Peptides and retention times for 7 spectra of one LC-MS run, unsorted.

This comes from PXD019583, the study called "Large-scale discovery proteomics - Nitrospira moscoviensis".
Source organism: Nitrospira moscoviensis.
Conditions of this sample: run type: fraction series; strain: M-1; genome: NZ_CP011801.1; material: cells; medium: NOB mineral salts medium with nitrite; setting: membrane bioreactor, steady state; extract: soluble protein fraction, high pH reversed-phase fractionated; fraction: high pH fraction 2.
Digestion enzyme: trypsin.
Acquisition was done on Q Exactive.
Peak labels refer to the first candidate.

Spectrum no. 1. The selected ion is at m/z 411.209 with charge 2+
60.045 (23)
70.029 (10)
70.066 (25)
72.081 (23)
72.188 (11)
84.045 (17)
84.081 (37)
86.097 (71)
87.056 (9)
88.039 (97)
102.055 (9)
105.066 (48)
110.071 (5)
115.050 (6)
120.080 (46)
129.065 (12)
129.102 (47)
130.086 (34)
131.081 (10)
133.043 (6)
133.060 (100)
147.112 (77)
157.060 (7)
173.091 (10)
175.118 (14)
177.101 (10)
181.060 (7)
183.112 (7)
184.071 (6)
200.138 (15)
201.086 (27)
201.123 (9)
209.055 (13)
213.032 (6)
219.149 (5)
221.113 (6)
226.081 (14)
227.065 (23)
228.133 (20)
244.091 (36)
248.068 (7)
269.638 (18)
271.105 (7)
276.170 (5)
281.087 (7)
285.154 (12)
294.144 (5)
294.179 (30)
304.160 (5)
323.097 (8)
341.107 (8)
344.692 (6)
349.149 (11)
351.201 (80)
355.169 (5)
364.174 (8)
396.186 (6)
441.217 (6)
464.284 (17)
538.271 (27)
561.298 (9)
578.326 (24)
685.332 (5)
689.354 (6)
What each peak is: 147.11 -> y1, 294.18 -> y2, 351.20 -> y3, 464.28 -> y4, 578.33 -> y5, 244.09 -> b2, 129.10 -> y1-H2O, 130.09 -> y1-NH3, 276.17 -> y2-H2O, 561.30 -> y5-NH3, 689.35 -> y6-NH3, 226.08 -> b2-H2O, 227.07 -> b2-NH3, 341.11 -> b3-NH3, 88.04 -> a1, 200.14 -> internal-NI-CO, 228.13 -> internal-NI, 285.15 -> internal-NIG, 84.05 -> Imm-Q-NH3, 84.08 -> Imm-K-NH3, 86.10 -> Imm-L/I, 87.06 -> Imm-N, 120.08 -> Imm-F
Putative peptide: DQNIGFK
Estimated probability: 99%
Also possible: none
Retention time: 23.1 min

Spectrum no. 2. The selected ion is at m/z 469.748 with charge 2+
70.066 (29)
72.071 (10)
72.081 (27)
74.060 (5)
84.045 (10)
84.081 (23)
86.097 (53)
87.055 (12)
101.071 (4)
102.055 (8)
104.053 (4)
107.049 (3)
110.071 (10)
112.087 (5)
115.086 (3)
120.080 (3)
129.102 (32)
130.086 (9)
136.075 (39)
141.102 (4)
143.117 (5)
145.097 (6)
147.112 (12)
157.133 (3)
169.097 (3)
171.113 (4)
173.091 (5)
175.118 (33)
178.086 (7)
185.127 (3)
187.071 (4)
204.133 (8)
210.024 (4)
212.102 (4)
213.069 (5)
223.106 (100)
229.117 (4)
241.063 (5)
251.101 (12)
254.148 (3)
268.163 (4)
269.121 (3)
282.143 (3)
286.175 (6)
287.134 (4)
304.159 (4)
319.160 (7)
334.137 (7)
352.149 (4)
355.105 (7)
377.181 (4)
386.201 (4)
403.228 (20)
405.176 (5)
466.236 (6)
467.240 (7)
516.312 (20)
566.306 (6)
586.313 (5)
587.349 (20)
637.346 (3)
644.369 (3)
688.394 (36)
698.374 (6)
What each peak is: 175.12 -> y1, 304.16 -> y2, 403.23 -> y3, 516.31 -> y4, 587.35 -> y5, 688.39 -> y6, 251.10 -> b2, 352.15 -> b3, 287.13 -> y2-NH3, 386.20 -> y3-NH3, 334.14 -> b3-H2O, 405.18 -> b4-H2O, 223.11 -> a2, 145.10 -> internal-TA-CO, 157.13 -> internal-AI-CO, 173.09 -> internal-TA, 185.13 -> internal-AI, 229.12 -> internal-VE, 268.16 -> internal-TAI-H2O, 286.18 -> internal-TAI, 72.08 -> Imm-V, 74.06 -> Imm-T, 84.05 -> Imm-E-H2O, 86.10 -> Imm-L/I, 102.06 -> Imm-E, 112.09 -> Imm-R-NH3, 136.08 -> Imm-Y
Putative peptide: SYTAIVER
Estimated probability: 99%
Also possible: none
Retention time: 29.6 min

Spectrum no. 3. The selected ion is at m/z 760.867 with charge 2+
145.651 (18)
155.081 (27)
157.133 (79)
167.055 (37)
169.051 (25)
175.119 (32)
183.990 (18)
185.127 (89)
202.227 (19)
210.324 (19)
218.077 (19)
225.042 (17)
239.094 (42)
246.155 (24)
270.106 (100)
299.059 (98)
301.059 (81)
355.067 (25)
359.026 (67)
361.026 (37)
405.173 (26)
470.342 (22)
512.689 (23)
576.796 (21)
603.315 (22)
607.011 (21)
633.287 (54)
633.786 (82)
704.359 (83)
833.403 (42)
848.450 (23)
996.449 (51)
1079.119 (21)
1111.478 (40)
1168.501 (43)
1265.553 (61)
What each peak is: 175.12 -> y1, 246.16 -> y2, 603.32 -> y5, 704.36 -> y6, 833.40 -> y7, 996.45 -> y8, 1111.48 -> y9, 1168.50 -> y10, 1265.55 -> y11, 633.29 -> y11²⁺, 185.13 -> b2, 157.13 -> a2, 270.11 -> internal-PGD, 633.79 -> y11²⁺ 13C
Putative peptide: ALAPGDYETTQQAR
Estimated probability: 99%
Also possible: none
Retention time: 34.4 min

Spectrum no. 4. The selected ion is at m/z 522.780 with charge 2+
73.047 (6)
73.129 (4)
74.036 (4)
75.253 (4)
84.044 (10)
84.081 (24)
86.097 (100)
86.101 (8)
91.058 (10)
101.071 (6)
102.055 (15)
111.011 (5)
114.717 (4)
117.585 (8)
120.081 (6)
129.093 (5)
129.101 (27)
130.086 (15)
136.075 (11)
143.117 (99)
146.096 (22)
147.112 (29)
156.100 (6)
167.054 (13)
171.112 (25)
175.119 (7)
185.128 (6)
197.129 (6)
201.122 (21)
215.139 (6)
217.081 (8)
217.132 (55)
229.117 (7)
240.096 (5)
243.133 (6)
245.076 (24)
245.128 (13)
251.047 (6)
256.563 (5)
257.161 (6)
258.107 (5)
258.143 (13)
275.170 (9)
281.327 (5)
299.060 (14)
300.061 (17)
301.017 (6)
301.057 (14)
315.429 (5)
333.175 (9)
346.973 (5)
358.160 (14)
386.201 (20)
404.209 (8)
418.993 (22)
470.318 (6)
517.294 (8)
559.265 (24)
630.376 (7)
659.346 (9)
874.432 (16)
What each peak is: 147.11 -> y1, 275.17 -> y2, 404.21 -> y3, 517.29 -> y4, 630.38 -> y5, 874.43 -> y7, 171.11 -> b2, 129.10 -> y1-H2O, 130.09 -> y1-NH3, 257.16 -> y2-H2O, 386.20 -> y3-H2O, 143.12 -> a2, 258.14 -> a3, 358.16 -> internal-LDE, 84.04 -> Imm-E-H2O, 84.08 -> Imm-K-NH3, 86.10 -> Imm-L/I, 101.07 -> Imm-Q, 102.06 -> Imm-E
Putative peptide: GLDELIEQK
Estimated probability: 99%
Also possible: none
Retention time: 52.3 min

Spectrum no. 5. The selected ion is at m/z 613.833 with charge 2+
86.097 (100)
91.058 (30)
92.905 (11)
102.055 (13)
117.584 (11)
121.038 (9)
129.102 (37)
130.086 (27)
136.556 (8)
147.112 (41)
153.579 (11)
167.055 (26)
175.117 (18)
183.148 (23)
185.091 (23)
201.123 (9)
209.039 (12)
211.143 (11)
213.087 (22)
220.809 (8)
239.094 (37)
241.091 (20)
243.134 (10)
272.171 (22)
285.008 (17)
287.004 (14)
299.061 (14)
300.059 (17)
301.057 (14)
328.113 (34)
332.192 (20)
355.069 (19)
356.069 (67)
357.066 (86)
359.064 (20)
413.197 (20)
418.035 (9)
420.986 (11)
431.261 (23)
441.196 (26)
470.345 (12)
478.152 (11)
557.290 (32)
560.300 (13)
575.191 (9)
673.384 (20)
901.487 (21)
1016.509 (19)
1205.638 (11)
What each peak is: 147.11 -> y1, 332.19 -> y3, 431.26 -> y4, 560.30 -> y5, 673.38 -> y6, 901.49 -> y8, 557.29 -> y10²⁺, 211.14 -> b2, 441.20 -> b4, 129.10 -> y1-H2O, 130.09 -> y1-NH3, 183.15 -> a2, 413.20 -> a4, 328.11 -> internal-PDD, 86.10 -> Imm-L/I, 102.06 -> Imm-E
Putative peptide: LPDDIIEVGQK
Estimated probability: 99%
Also possible: none
Retention time: 54.2 min

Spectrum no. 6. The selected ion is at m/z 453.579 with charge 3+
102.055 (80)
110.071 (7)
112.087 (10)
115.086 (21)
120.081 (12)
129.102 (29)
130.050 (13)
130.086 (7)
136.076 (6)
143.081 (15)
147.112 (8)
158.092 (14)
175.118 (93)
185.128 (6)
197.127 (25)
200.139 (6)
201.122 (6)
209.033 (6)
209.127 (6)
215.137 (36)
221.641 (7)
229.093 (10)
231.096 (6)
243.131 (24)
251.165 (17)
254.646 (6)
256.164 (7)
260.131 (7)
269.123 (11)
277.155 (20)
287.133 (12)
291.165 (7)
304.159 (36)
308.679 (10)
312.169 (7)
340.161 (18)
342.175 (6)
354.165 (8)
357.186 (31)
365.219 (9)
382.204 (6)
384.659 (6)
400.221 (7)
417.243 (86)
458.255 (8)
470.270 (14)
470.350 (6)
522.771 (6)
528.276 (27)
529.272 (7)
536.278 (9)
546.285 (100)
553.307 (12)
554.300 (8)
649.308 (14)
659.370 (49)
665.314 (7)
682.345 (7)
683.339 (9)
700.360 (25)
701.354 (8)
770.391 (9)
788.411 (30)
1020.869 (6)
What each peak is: 175.12 -> y1, 304.16 -> y2, 417.24 -> y3, 209.13 -> y3²⁺, 546.29 -> y4, 659.37 -> y5, 788.41 -> y6, 357.19 -> b3, 470.27 -> b4, 700.36 -> b6, 158.09 -> y1-NH3, 287.13 -> y2-NH3, 400.22 -> y3-NH3, 528.28 -> y4-H2O, 340.16 -> b3-NH3, 553.31 -> b5-H2O, 277.16 -> b5-H2O²⁺, 682.35 -> b6-H2O, 683.34 -> b6-NH3, 197.13 -> internal-LT-H2O, 215.14 -> internal-LT, 229.09 -> internal-NN, 231.10 -> internal-TE, 243.13 -> internal-EL, 342.18 -> internal-NNL, 102.06 -> Imm-E, 112.09 -> Imm-R-NH3
Putative peptide: KNNLTELELER
Estimated probability: 99%
Also possible: none
Retention time: 38.8 min

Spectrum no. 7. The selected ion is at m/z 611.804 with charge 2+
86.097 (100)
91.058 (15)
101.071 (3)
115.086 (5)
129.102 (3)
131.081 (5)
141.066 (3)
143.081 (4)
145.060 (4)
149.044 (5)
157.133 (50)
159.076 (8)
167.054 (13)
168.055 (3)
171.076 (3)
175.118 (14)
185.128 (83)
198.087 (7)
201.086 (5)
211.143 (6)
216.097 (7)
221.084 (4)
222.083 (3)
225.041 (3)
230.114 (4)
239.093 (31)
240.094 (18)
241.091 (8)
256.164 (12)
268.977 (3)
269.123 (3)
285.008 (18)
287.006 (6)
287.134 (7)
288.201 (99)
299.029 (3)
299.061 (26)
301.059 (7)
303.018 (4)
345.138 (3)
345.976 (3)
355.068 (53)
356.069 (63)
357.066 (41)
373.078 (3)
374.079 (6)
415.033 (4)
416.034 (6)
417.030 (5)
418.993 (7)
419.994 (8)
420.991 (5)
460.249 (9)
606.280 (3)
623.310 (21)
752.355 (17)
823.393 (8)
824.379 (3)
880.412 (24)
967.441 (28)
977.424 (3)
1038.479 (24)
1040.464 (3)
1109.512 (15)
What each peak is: 175.12 -> y1, 288.20 -> y2, 460.25 -> y4, 623.31 -> y5, 752.36 -> y6, 823.39 -> y7, 880.41 -> y8, 967.44 -> y9, 1038.48 -> y10, 1109.51 -> y11, 185.13 -> b2, 256.16 -> b3, 606.28 -> y5-NH3, 157.13 -> a2, 115.09 -> internal-AA-CO, 131.08 -> internal-AS-CO, 141.07 -> internal-AS-H2O, 143.08 -> internal-AA, 145.06 -> internal-SG, 159.08 -> internal-AS, 198.09 -> internal-ASG-H2O, 201.09 -> internal-AE, 216.10 -> internal-ASG, 230.11 -> internal-AAS, 287.13 -> internal-AASG, 345.14 -> internal-SGAE, 86.10 -> Imm-L/I
Putative peptide: IAASGAEYGDIR
Estimated probability: 99%
Also possible: none
Retention time: 35.3 min